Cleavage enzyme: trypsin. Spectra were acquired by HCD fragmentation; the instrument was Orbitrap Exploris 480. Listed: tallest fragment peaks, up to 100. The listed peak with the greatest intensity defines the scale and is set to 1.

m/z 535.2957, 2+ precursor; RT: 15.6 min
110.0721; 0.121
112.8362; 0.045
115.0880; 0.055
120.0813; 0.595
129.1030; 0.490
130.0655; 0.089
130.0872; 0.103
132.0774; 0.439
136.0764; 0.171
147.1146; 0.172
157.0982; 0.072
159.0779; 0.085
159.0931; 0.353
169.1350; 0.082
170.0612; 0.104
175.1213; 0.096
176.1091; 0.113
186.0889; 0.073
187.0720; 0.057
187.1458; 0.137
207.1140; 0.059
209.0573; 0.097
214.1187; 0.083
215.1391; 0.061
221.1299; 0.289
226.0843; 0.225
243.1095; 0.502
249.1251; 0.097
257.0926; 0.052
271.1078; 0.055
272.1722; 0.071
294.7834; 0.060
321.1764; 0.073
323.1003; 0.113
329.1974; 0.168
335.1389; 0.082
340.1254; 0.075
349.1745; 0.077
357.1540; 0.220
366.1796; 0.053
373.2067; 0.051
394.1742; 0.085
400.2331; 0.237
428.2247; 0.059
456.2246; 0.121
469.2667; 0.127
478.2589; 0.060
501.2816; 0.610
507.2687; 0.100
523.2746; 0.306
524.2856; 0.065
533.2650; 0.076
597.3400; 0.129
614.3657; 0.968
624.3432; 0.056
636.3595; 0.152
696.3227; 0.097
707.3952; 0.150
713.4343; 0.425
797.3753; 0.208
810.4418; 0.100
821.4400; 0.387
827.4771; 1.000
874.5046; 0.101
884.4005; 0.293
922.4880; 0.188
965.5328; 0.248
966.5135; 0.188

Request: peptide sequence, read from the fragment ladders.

The precursor at m/z 535.2957 with charge 2+ has a neutral mass of 1068.577 Da.

The y series goes from the C-terminus, and its starting value is water plus a proton (19.018):
y1 175.1213: +156.1035 = R
y2 272.1722: +97.0509 = P
y3 329.1974: +57.0252 = G
y4 400.2331: +71.0357 = A
y5 501.2816: +101.0485 = T
y6 614.3657: +113.0841 = L/I
y7 713.4343: +99.0686 = V
y8 827.4771: +114.0428 = N
What remains between the final y ion and the whole peptide (MH+)? 242.11 = a gap that may be E + L/I, or N + Q (this step gives no order)

The b-ion series, read from the N-terminus, with a start of 1.007 (one proton):
b2 243.1095: +242.1022 = a gap that may be N + Q (this step gives no order)
b3 357.1540: +114.0445 = N
b4 456.2246: +99.0706 = V

These steps get as far as (242.1022 Da)NVLTAGPR, leaving the gaps open. Mass does not tell L from I, so L stands for either.

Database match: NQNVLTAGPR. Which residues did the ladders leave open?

NQ accounts for the 242.1022 gap (calc. 242.102).
Calculated mass 1068.568 Da; observed 1068.577 Da.

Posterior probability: 0.99
Peak annotations:
827.4771,y8
614.3657,y6
501.2816,y5
243.1095,b2
713.4343,y7
400.2331,y4
226.0843,b2-NH3
357.1540,b3
329.1974,y3
187.1458,internal-LT-CO
597.3400,y6-NH3
469.2667,y9-H2O++
456.2246,b4
810.4418,y8-NH3
175.1213,y1
214.1187,internal-NV
340.1254,b3-NH3
272.1722,y2
215.1391,internal-LT
428.2247,a4